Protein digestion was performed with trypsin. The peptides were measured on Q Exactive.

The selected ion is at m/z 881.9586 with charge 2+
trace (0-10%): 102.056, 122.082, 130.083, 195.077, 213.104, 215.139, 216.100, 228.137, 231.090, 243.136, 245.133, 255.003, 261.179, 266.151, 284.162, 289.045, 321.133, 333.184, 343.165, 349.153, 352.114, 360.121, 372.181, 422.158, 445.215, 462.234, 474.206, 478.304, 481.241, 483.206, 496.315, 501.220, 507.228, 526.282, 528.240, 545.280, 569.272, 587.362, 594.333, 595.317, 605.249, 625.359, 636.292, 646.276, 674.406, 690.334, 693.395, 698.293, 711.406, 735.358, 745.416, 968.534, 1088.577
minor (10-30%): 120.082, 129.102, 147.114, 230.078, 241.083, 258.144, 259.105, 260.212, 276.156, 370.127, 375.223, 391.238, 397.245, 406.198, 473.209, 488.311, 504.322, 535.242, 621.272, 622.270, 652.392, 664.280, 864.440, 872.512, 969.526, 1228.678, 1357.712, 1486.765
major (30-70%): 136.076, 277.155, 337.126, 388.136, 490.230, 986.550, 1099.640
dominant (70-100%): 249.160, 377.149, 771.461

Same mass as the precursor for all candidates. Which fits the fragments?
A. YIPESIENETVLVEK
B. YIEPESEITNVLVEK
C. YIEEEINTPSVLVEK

Selected: C, YIEEEINTPSVLVEK. b and y ions matched in the spectrum: 6 for A, 8 for B and 16 for C.

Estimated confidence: 0.99
Ions assigned:
- 147.114: y1
- 276.156: y2
- 375.223: y3
- 488.311: y4
- 674.406: y6
- 771.461: y7
- 872.512: y8
- 986.550: y9
- 1099.640: y10
- 1228.678: y11
- 1357.712: y12
- 1486.765: y13
- 277.155: b2
- 406.198: b3
- 535.242: b4
- 664.280: b5
- 129.102: y1-H2O
- 258.144: y2-H2O
- 968.534: y9-H2O
- 969.526: y9-NH3
- 646.276: b5-H2O
- 249.160: a2
- 636.292: a5
- 215.139: internal-IE-CO
- 216.100: internal-NT
- 228.137: internal-IN
- 243.136: internal-IE
- 266.151: internal-PSV-H2O
- 284.162: internal-PSV
- 370.127: internal-EEE-H2O
- 388.136: internal-EEE
- 397.245: internal-PSVL
- 496.315: internal-PSVLV
- 501.220: internal-IEEE
- 625.359: internal-PSVLVE
- 102.056: E immonium
- 136.076: Y immonium